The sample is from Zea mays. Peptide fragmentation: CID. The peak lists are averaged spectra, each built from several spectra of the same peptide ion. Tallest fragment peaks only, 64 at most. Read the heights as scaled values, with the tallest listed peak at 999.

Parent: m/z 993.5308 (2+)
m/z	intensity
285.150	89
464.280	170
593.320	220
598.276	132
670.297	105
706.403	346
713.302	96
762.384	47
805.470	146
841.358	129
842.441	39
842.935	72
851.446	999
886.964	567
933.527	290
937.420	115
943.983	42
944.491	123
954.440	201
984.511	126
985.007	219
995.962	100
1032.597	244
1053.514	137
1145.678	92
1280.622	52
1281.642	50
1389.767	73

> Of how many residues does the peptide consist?
Residues: 18.

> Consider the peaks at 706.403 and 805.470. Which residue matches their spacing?
A difference of 99.067 is observed; it matches valine (V), residue mass 99.068.

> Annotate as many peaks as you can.
ion	m/z
b(3)	285.150
y(4)	464.280
y(5)	593.320
b(6)	598.276
int PSEDQI	670.297
y(6)	706.403
b(7)	713.302
y(7)	805.470
b(8)	841.358
y(15)-H2O²⁺	842.441
y(15)-NH3²⁺	842.935
y(15)²⁺	851.446
y(16)²⁺	886.964
y(8)	933.527
b(9)-NH3	937.420
y(17)²⁺	943.983
b(9)	954.440
parent-H2O²⁺	984.511
parent-NH3²⁺	985.007
y(9)	1032.597
b(10)	1053.514
y(10)	1145.678
b(12)	1280.622
b(12)+i	1281.642

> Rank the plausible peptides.
1. VNAPSEDQIVQVLEFIGK | confident